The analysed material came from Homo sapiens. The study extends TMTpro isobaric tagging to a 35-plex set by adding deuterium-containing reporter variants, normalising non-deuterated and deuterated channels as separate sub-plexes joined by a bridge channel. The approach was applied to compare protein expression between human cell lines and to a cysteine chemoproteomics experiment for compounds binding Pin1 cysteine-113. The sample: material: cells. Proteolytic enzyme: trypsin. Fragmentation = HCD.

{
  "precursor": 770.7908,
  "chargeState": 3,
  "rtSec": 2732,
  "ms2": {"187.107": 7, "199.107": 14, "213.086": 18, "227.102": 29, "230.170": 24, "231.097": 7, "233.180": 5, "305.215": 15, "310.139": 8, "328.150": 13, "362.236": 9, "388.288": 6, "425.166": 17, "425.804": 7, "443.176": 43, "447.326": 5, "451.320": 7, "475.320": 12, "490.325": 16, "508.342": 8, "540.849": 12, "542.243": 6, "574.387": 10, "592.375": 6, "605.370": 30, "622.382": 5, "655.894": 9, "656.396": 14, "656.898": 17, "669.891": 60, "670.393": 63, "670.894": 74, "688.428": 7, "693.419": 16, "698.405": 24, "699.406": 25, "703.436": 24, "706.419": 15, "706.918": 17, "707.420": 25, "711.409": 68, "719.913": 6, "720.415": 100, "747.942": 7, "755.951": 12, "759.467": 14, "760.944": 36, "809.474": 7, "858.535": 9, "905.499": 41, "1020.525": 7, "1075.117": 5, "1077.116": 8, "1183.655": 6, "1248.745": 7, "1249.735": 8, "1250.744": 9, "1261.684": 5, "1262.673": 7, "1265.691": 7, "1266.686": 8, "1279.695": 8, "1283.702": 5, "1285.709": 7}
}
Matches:
  [TMTpro]-GIVNAVK[TMTpro]DPDANGK[TMTpro] 99%
Mods: a TMTpro tag on the N-terminus, a TMTpro tag on K7 and a TMTpro tag on K14 | Formula: C83[13C]21H175N21[15N]6O30 | Monoisotopic mass: 2309.3525 Da | Error: -0.8 ppm | Matched intensity: 18% | Bonds covered: 12 of 13 | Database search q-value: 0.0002 | Source protein: NADH dehydrogenase [ubiquinone] 1 alpha subcomplex subunit 9, mitochondrial (NDUFA9, Q16795) | Residues: 248-261 | Observed mass: 2309.351 Da | Order not fixed by the main ion series: P9-D10
Annotated peaks: 305.215 = intact tag; 362.236 = b(1); 447.326 = a(2); 451.320 = y(1); 475.320 = b(2); 508.342 = y(2); 574.387 = b(3); 622.382 = y(3); 688.428 = b(4); 693.419 = y(4); 703.436 = b(8)(2+); 759.467 = b(5); 809.474 = b(10)(2+); 858.535 = b(6); 905.499 = y(6); 1020.525 = y(7)